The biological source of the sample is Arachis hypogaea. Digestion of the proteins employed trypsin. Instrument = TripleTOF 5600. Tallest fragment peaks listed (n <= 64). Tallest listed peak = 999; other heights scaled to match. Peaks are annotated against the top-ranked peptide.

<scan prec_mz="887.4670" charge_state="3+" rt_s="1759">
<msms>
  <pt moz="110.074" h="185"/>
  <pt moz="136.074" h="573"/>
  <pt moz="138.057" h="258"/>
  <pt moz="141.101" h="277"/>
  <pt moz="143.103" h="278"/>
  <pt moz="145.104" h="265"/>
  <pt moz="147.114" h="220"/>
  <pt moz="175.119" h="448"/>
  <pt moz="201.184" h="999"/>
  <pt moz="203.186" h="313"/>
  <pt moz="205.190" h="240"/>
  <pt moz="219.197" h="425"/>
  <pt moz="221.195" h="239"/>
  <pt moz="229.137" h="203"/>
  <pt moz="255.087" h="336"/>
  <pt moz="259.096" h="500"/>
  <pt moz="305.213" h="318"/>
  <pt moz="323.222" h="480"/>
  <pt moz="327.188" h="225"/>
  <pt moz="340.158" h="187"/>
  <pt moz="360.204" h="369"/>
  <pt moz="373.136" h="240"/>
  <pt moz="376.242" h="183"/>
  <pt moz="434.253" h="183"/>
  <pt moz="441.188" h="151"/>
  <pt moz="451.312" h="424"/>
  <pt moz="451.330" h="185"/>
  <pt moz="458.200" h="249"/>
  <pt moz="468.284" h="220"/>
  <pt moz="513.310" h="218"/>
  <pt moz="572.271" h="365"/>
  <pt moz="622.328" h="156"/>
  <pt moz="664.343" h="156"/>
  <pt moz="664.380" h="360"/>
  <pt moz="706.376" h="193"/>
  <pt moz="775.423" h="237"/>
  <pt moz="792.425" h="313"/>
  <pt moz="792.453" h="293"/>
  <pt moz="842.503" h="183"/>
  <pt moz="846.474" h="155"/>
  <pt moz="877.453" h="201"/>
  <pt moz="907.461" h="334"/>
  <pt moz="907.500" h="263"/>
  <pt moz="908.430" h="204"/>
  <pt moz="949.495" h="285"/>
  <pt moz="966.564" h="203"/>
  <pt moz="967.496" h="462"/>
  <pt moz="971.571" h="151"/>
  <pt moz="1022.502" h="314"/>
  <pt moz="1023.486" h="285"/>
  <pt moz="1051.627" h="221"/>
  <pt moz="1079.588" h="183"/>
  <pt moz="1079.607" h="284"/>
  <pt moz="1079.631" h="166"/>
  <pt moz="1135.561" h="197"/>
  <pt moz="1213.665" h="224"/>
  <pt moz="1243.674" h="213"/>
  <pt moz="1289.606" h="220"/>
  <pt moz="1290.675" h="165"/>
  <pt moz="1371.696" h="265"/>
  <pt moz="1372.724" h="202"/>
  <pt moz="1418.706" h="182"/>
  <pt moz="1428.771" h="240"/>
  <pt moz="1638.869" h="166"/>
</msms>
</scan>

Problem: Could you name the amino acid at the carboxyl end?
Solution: Arginine, symbol R.

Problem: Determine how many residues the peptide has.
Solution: It has 20 residues.

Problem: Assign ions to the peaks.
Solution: y1 +R 175.119, y6 664.380, y7 +Q 792.425, y8 +D 907.461, y9 +D 1022.502, y10 +L 1135.561, y13 +EGP 1418.706, b1 +[iTRAQ8plex]-Y 468.284, b6 1079.607, b8 +YE 1371.696, b11 +GPL 1638.869, b12²⁺ +D 877.453, y7-NH3 775.423, b5-NH3 949.495, b9-NH3²⁺ 706.376, imm. Y 136.074, cleaved tag 305.213

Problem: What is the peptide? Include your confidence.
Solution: {"[iTRAQ8plex]-YRVENLYEGPLDDQYAAAIR": "very high"}

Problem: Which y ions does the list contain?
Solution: y1, y6, y7, y8, y9, y10 and y13.

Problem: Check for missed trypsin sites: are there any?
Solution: Missed cleavages: 1; C-terminal to R2.

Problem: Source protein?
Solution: Tr-type G domain-containing protein (Ahy_B08g091358, A0A444Y212), residues 478 to 497; the same sequence is also encoded elsewhere (other genes: 5).